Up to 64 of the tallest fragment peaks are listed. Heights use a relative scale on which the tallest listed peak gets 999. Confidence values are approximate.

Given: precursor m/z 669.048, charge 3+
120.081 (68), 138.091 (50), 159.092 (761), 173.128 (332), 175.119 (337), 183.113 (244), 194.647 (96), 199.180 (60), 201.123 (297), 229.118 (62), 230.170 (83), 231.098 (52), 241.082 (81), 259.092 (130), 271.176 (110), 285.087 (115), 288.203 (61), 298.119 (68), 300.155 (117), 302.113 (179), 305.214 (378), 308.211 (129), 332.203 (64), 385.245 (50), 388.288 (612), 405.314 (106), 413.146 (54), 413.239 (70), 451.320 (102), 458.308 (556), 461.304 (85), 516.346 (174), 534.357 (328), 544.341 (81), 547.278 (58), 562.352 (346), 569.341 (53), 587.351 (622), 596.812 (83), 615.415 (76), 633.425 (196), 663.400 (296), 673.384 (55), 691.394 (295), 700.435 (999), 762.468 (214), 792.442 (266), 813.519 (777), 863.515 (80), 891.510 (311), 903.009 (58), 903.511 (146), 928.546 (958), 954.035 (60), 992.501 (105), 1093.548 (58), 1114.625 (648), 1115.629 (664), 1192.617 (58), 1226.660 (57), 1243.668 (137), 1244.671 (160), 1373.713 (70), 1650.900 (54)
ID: VTK[+304.2071]EEWDIIEGLIR (secure)
PTMs: a TMTpro tag on K3
Monoisotopic mass: 2004.1216 Da
Intensity explained: 84%
Bond coverage: 11 of 13
Peak assignments: 700.435 is y6, 928.546 is y8, 813.519 is y7, 159.092 is Imm-W, 1115.629 is y9 M+1, 1114.625 is y9, 587.351 is y5, 458.308 is y4, 305.214 is whole tag, 562.352 is internal K[+304.2071]E, 175.119 is y1, 173.128 is a2, 534.357 is internal TK[+304.2071], 891.510 is b5, 201.123 is b2, 663.400 is internal TK[+304.2071]E, 691.394 is internal K[+304.2071]EE, 792.442 is internal TK[+304.2071]EE, 183.113 is b2-H2O, 762.468 is b4, 633.425 is b3, 302.113 is internal WD, 516.346 is internal TK[+304.2071]-H2O, 1244.671 is y10 M+1, 1243.668 is y10, 259.092 is internal EE, 308.211 is b3-H2O²⁺, 300.155 is internal IEG, 271.176 is y2-NH3, 596.812 is b7²⁺, 544.341 is internal K[+304.2071]E-H2O, 241.082 is internal EE-H2O, 863.515 is a5, 615.415 is b3-H2O, 413.239 is internal IIEG, 229.118 is internal DI, 288.203 is y2, 1192.617 is b7, 903.009 is y12²⁺, 673.384 is internal K[+304.2071]EE-H2O, 569.341 is y5-H2O, 231.098 is internal EE-CO

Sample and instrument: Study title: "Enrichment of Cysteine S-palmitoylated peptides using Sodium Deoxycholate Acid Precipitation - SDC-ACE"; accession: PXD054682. The study covers Acyrthosiphon pisum and Mus musculus. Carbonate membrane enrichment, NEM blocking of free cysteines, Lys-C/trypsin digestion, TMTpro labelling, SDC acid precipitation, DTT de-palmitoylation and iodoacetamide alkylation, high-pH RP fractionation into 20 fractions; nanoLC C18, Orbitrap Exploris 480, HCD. Protease: trypsin. Fragmentation: HCD.